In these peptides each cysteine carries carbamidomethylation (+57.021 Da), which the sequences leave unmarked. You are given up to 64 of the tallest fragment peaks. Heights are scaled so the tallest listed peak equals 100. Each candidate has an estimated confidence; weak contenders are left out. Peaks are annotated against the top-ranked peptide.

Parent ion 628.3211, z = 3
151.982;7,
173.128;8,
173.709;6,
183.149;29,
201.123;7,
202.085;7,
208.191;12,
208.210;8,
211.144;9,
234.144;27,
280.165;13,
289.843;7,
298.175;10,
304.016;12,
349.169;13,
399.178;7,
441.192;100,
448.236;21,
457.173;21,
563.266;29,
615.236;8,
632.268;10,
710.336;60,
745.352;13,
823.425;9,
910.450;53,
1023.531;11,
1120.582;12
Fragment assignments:
y2 +SK 234.144
y3 +D 349.169
y4 +V 448.236
y5 +D 563.266
y6 +F 710.336
y7 +L 823.425
y8 +S 910.450
y9 +L 1023.531
y10 +P 1120.582
b2 +NS 202.085
b6-H2O 632.268
b7-H2O 745.352
internal LS-CO 173.128
internal LP-CO 183.149
internal LS 201.123
internal LP 211.144
internal PLS-H2O 280.165
internal PLS 298.175
Best hit: NSSM(ox)LTLPLSLFDVDSK (0.99)
Matched intensity: 65%
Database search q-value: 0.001
Organism: Homo sapiens
Observed mass: 1881.941 Da
Stretches of unproven order: N1-S2, S3-L7, S16-K17

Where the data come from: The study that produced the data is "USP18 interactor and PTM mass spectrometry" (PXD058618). Sample organism: Homo sapiens. Sample details: strain: HEK293T; material: cells (immunoprecipitate gel band); extract: anti-FLAG immunoprecipitation. Digestion protease: trypsin. Peptides were fragmented with HCD and the spectra were recorded on Q Exactive HF.